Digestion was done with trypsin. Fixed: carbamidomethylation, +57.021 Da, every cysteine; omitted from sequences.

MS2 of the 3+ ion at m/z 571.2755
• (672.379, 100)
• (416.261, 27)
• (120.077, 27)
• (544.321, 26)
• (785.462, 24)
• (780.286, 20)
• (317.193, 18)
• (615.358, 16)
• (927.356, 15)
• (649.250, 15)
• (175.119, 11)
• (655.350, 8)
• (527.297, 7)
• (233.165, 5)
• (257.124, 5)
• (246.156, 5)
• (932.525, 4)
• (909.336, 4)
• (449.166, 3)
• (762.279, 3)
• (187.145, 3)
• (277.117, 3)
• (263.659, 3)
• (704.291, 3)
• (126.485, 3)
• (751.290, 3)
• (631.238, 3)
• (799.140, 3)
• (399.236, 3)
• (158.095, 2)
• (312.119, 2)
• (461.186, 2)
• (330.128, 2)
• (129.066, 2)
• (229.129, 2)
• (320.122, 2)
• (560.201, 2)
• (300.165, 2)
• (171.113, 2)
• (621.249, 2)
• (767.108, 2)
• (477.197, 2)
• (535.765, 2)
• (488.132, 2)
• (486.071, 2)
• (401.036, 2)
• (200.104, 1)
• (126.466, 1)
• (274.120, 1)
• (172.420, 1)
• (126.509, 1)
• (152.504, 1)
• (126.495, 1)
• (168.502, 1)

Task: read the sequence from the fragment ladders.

For precursor m/z 571.2755 and charge 3+: neutral mass 1710.805 Da.

Beginning at water plus a proton (19.018), read the y ions from the C-terminus:
y1 175.119: +156.101 = R
y2 246.156: +71.037 = A
y3 317.193: +71.037 = A
y4 416.261: +99.068 = V
y5 544.321: +128.060 = Q
y6 615.358: +71.037 = A
y7 672.379: +57.021 = G
y8 785.462: +113.083 = L/I
y9 932.525: +147.063 = F
From the end of the y ladder to the whole peptide (MH+): 779.29 = a stretch of undetermined residues

b series from the N-terminal end, starting value H+ (1.007):
b? 320.122: +319.115 = a stretch of undetermined residues
b? 449.166: +129.044 = E
b? 649.250: +200.084 = tentatively A + E, order unknown
b? 780.286: +131.036 = M
b? 927.356: +147.070 = F

Sequence with mass gaps: (319.115 Da)E(200.084 Da)MFLGAQVAAR. Each L may be isoleucine.

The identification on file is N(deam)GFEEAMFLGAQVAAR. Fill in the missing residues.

Gap 319.115 -> N(deam)GF (319.117)
Gap 200.084 -> EA (200.080)
Its calculated mass is 1710.804 Da, and the precursor gives 1710.805.

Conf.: 99%
Fragment matches:
129.066,internal-GA
158.095,y1-NH3
171.113,internal-LG
175.119,y1
200.104,internal-AQ
229.129,y2-NH3
246.156,y2
257.124,internal-GAQ
277.117,internal-FE
300.165,y3-NH3
312.119,internal-EEA-H2O
317.193,y3
320.122,b3
330.128,internal-EEA
399.236,y4-NH3
416.261,y4
449.166,b4
477.197,internal-FEEA
527.297,y5-NH3
544.321,y5
560.201,b5-H2O
615.358,y6
621.249,a6
631.238,b6-H2O
649.250,b6
655.350,y7-NH3
672.379,y7
762.279,b7-H2O
780.286,b7
785.462,y8
909.336,b8-H2O
927.356,b8
932.525,y9